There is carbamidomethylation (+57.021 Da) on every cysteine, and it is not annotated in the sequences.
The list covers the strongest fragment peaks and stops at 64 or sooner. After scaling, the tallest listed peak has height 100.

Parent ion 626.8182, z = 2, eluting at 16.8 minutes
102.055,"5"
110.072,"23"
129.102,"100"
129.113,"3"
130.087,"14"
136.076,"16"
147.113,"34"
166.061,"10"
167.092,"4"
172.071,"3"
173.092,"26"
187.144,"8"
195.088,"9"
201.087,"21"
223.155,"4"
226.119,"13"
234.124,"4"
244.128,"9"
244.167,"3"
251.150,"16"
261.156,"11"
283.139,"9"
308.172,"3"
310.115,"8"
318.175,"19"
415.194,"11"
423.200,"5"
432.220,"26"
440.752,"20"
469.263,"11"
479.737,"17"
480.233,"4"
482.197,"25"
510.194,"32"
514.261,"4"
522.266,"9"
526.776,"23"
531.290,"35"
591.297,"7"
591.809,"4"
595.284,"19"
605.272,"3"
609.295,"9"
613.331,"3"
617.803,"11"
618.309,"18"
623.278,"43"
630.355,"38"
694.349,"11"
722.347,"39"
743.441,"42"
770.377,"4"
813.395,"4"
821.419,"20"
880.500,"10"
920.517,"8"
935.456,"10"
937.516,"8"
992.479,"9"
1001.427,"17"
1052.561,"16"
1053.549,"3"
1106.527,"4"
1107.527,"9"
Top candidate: AEDGHLVVNGNK
Confidence in the match: 99%
Modifications: none | Calculated mass: 1251.6208 Da | Mass error: +0.9 ppm | Bonds covered: 11 of 11 | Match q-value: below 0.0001 | Protein: Glyceraldehyde-3-phosphate dehydrogenase (100118170, A0A7M7QU19) | Position in protein: 59-70 | Precursor neutral mass: 1251.622 Da | Order not fixed by the main ion series: none
Interpreted peaks: 102.055 [immonium E], 110.072 [immonium H], 129.102 [y1-H2O], 130.087 [y1-NH3], 147.113 [y1], 167.092 [internal-GH-CO], 172.071 [internal-NG], 173.092 [a2], 195.088 [internal-GH], 201.087 [b2], 223.155 [internal-HL-CO], 244.128 [y2-NH3], 251.150 [internal-HL], 261.156 [y2], 308.172 [internal-GHL], 310.115 [internal-DGH], 318.175 [y3], 415.194 [y4-NH3], 423.200 [internal-DGHL], 432.220 [y4], 440.752 [y8 2+], 469.263 [y9 2+], 482.197 [a5], 510.194 [b5], 514.261 [y5-NH3], 526.776 [y10 2+], 531.290 [y5], 591.297 [y11 2+], 595.284 [a6], 605.272 [b6-H2O], 613.331 [y6-NH3], 618.309 [prec-NH3 2+], 623.278 [b6], 630.355 [y6], 694.349 [a7], 722.347 [b7], 743.441 [y7], 821.419 [b8], 880.500 [y8], 935.456 [b9], 937.516 [y9], 992.479 [b10], 1106.527 [b11]

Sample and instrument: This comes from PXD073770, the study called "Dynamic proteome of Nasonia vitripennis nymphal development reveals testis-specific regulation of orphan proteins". Organism: Nasonia vitripennis. Digestion of the proteins employed trypsin. Note that the instrument was Q Exactive HF.